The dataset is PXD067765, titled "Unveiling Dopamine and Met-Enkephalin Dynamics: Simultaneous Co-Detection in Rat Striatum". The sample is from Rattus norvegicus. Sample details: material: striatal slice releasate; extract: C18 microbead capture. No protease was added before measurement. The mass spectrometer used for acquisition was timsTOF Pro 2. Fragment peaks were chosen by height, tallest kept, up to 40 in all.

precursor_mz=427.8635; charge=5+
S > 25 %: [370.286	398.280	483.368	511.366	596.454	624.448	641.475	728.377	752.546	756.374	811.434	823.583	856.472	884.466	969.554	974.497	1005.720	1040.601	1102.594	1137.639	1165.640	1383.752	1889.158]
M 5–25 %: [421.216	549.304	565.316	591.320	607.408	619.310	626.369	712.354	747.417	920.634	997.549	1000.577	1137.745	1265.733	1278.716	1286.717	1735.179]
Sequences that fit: {"RKLILKPAIKYTRPTHLS": "99%"}
Explained intensity: 46%
Bonds covered: 9 of 17
Annotated peaks:
811.434	y7
974.497	y8
1102.594	y9
1286.717	y11
1383.752	y12
398.280	b3
511.366	b4
624.448	b5
752.546	b6
920.634	b8
747.417	y13-H2O++
370.286	a3
483.368	a4
596.454	a5
421.216	YTR internal
549.304	KYTR internal